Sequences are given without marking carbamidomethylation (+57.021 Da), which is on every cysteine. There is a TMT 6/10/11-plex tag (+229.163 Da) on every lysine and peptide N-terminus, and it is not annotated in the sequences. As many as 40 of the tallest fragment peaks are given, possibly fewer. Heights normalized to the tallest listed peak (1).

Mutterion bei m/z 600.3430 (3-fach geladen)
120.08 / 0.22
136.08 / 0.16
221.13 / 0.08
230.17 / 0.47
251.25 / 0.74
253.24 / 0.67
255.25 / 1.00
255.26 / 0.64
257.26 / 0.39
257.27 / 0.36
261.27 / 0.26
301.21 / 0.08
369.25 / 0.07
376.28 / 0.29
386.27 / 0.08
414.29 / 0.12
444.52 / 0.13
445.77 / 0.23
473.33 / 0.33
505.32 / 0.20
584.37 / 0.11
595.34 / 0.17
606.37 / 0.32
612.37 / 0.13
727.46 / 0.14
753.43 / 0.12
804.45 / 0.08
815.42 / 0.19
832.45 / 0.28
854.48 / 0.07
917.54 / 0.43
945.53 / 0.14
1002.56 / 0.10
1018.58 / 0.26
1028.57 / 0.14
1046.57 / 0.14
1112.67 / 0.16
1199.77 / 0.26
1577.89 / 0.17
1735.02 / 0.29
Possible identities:
1) RPEYGLTFTEK [secure]
Modified residues: only the fixed ones
Elemental formula: C77[13C]8H133N17[15N]2O23
Backbone bonds with an ion: 8 of 10
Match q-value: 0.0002
Source protein: Non-selective voltage-gated ion channel VDAC2 (A0A3Q2FYY3)
Precursor neutral mass: 1798.007 Da
Stretches of unproven order: P2-E3, Y4-G5
Fragment ions:
ion	m/z
y1 +K	376.28
y2 +E	505.32
y3 +T	606.37
y4 +F	753.43
y5 +T	854.48
b1 +R	386.27
b3 +PE	612.37
b5 +YG	832.45
b6 +L	945.53
b7 +T	1046.57
b3-NH3	595.34
b5-NH3	815.42
b7-H2O	1028.57
a3	584.37
a5	804.45
a6	917.54
a7	1018.58
imm F	120.08
imm Y	136.08
intact tag	230.17

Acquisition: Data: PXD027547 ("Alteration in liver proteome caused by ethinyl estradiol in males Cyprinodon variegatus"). organism=Cyprinodon variegatus. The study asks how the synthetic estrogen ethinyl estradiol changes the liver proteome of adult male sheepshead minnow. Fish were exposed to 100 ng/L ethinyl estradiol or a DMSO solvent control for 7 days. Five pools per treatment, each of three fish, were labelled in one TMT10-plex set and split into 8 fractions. Sample details: run type: fraction series; material: liver; sex: male; TMT mix: 5 ethinyl estradiol 100 ng/L pools and 5 solvent control (DMSO) pools; time: 7 days exposure. Proteolysis: trypsin. The instrument in this experiment was LTQ Orbitrap Elite.